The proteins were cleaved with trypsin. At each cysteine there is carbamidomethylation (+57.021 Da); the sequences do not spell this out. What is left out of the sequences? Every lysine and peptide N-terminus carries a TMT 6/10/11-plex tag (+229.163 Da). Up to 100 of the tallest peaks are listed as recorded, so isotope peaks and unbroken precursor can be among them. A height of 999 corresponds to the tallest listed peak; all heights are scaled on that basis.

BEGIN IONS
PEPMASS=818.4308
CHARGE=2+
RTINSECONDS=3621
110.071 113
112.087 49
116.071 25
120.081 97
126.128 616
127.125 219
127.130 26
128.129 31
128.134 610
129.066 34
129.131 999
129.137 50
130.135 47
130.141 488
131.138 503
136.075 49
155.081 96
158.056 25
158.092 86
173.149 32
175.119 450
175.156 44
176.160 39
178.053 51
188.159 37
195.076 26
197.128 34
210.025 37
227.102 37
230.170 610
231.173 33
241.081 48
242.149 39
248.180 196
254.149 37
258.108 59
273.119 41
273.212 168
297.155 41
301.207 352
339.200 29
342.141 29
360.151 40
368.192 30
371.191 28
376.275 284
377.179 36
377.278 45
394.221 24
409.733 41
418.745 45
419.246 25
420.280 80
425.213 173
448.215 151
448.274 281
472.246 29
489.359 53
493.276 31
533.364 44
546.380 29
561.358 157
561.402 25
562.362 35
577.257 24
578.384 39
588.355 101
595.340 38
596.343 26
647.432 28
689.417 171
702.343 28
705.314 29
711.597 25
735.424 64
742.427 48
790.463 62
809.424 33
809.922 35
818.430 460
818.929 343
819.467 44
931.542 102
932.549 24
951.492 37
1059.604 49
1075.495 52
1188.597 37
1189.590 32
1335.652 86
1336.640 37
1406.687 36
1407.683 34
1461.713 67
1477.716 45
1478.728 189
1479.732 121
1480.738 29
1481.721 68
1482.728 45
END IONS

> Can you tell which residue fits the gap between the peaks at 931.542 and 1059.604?
Difference 128.062, in line with glutamine (Q) (residue mass 128.059).

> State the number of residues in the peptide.
Number of residues: 12.

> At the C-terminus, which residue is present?
It is arginine (R).

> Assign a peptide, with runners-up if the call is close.
AFLQELQEASDR - 99%

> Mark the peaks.
129.13	reporter ion
126.13	reporter ion
128.13	reporter ion
230.17	whole tag
131.14	reporter ion
130.14	reporter ion
818.43	prec++
175.12	y1+
301.21	b1+
818.93	prec++ isotope
448.27	b2+
127.13	reporter ion
689.42	b4+
273.21	a1+
561.36	b3+
448.22	y4+
931.54	b6+
120.08	imm(F)
158.09	y1-NH3+
1335.65	y11+
420.28	a2+
258.11	QE internal
1075.50	y9+
129.14	reporter ion
112.09	imm(R-NH3)
1059.60	b7+
130.14	reporter ion
533.36	a3+
273.12	y2-NH3+
360.15	y3-NH3+
242.15	LQ internal
1188.60	y10+
377.18	y3+
809.92	prec-NH3++
562.36	b3+ isotope
231.17	whole tag isotope
809.42	prec-H2O++
128.13	reporter ion
705.31	y6+
371.19	LQE internal
127.13	reporter ion
932.55	b6+ isotope
577.26	y5+

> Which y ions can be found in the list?
y1, y3, y4, y5, y6, y9, y10 and y11.

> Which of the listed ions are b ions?
b1, b2, b3, b4, b6 and b7.